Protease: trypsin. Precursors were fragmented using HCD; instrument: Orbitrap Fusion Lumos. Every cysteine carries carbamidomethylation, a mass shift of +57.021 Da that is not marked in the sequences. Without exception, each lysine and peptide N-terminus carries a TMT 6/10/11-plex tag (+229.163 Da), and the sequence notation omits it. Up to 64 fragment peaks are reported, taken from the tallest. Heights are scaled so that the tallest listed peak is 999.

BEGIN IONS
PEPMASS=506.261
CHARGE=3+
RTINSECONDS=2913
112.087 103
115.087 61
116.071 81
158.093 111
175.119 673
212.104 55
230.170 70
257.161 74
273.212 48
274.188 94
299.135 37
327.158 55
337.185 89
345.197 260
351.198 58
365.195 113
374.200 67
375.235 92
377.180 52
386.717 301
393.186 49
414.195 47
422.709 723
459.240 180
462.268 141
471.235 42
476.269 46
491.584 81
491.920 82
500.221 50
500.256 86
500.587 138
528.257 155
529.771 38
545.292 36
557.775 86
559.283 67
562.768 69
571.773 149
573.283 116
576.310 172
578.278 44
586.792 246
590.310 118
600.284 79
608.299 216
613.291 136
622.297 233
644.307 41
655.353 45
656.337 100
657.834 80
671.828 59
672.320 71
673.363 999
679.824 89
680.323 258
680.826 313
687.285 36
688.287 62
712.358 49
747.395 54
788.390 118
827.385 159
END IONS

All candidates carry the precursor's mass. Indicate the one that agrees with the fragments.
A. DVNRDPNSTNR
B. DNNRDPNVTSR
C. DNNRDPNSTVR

The answer is C, DNNRDPNSTVR.

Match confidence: firm, 99%
Fragment assignments:
- 112.087: imm. R-NH3
- 158.093: y(1)-NH3
- 175.119: y(1)
- 212.104: internal-PN
- 230.170: intact tag
- 257.161: y(2)-NH3
- 274.188: y(2)
- 299.135: internal-PNS
- 337.185: y(6)(2+)
- 345.197: b(1)
- 365.195: b(4)(2+)
- 375.235: y(3)
- 414.195: b(5)-NH3(2+)
- 422.709: b(5)(2+)
- 459.240: b(2)
- 462.268: y(4)
- 471.235: b(6)(2+)
- 500.221: internal-NNRD
- 500.256: parent-H2O(3+)
- 500.587: parent-NH3(3+)
- 528.257: b(7)(2+)
- 529.771: y(9)(2+)
- 545.292: a(3)
- 559.283: y(5)-NH3
- 562.768: b(8)-H2O(2+)
- 571.773: b(8)(2+)
- 573.283: b(3)
- 576.310: y(5)
- 578.278: y(10)-NH3(2+)
- 586.792: y(10)(2+)
- 613.291: b(9)-H2O(2+)
- 622.297: b(9)(2+)
- 655.353: y(6)-H2O
- 656.337: y(6)-NH3
- 671.828: b(10)(2+)
- 672.320: b(10)(2+)+i
- 673.363: y(6)
- 712.358: b(4)-NH3
- 788.390: y(7)
- 827.385: b(5)-NH3